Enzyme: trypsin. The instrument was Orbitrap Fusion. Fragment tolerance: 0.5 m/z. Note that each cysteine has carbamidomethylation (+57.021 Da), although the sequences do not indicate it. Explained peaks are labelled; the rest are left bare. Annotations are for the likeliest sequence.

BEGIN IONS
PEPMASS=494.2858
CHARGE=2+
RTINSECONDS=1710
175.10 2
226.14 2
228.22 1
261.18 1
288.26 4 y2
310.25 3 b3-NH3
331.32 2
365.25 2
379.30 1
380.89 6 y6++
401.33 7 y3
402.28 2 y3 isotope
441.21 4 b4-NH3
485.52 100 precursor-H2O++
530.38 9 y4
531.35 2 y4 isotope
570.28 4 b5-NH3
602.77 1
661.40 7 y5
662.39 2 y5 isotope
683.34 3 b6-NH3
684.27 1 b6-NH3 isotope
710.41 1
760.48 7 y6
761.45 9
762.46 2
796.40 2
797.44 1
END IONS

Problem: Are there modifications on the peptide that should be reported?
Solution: Nope.

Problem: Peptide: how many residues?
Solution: 8 residues in total.

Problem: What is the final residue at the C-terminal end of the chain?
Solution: R = arginine.

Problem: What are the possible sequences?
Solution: QVVMELLR
Certainty: near certain

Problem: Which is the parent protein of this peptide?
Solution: Ribose 5-phosphate isomerase B (rpiB, A0ABT5UTM5), residues 16 to 23 (not unique: other genes encoding it, 2).

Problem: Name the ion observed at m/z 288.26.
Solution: The m/z 288.26 peak is y2, meaning the last 2 residues (LR), charge 1+.

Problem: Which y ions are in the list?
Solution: y2, y3, y4, y5 and y6.

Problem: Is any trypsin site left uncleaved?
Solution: Missed sites: 0.